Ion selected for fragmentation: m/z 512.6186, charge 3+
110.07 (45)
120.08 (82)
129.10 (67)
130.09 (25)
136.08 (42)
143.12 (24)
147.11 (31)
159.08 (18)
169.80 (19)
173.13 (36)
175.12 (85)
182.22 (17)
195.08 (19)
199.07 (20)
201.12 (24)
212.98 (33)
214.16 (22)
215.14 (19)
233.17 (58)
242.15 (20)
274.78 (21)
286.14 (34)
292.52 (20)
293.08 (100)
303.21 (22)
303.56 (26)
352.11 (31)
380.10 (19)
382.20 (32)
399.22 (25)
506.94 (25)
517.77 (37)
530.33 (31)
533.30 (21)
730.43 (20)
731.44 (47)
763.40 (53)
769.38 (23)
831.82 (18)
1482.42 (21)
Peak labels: 120.08 is F immonium; 175.12 is y1; 214.16 is a2; 242.15 is b2; 303.21 is y2; 382.20 is y6++; 506.94 is prec-NH3+++; 517.77 is y9++; 533.30 is y4; 763.40 is y6
Assignment: QLFIATVTETEKR [0.99]
PTMs: none; Chemical formula: C68H114N18O22; Calculated mass: 1534.8355 Da; Precursor mass error: -1.0 ppm; Share of listed intensity explained: 30%; Bond coverage: 6 of 12; Taxon: Bos taurus; Residues whose order the peaks leave open: Q1-L2, F3-I4, A5-V7, T8-E9, T10-E11

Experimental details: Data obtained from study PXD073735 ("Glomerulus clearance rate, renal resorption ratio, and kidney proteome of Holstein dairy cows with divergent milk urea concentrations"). Taxonomy: Bos taurus. Protease: trypsin. Mass spectrometer: Q Exactive HF.